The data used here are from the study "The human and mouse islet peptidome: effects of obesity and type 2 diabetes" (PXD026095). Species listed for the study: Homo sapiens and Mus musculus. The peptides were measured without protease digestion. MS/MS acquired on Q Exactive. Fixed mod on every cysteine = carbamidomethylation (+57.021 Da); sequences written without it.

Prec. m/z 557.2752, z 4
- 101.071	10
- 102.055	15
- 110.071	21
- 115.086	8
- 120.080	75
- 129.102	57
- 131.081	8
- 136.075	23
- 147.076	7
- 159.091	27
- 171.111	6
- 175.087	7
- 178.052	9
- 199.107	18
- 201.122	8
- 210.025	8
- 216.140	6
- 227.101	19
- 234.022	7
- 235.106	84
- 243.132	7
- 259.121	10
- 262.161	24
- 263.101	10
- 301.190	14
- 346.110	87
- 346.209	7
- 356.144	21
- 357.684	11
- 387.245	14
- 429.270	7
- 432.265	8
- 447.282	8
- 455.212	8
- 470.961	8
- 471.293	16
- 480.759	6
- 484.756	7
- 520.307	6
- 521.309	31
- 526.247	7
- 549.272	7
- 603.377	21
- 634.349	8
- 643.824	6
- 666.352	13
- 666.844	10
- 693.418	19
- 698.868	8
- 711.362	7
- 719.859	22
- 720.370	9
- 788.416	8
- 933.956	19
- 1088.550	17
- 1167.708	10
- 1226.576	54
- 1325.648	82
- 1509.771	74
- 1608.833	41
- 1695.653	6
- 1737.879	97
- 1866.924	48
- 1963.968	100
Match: DFPEEVAIVEELGRRHADGS
Certainty: 0.99
Modifications: none; Explained intensity: 59%; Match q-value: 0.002; Protein: Pro-glucagon (GCG, P01275); Precursor neutral mass: 2225.072 Da
Assigned peaks: 1963.968 is y18 | 1737.879 is y16 | 235.106 is a2 | 1325.648 is y12 | 120.080 is imm(F) | 1509.771 is y14 | 1226.576 is y11 | 1866.924 is y17 | 1608.833 is y15 | 719.859 is y13++ | 110.071 is imm(H) | 356.144 is internal PEE | 227.101 is internal PE | 933.956 is y17++ | 199.107 is internal PE-CO | 102.055 is imm(E) | 263.101 is b2 | 455.212 is internal PEEV | 549.272 is y10++ | 711.362 is y13-NH3++ | 526.247 is internal PEEVA | 484.756 is y9++ | 243.132 is internal EL | 171.111 is internal VA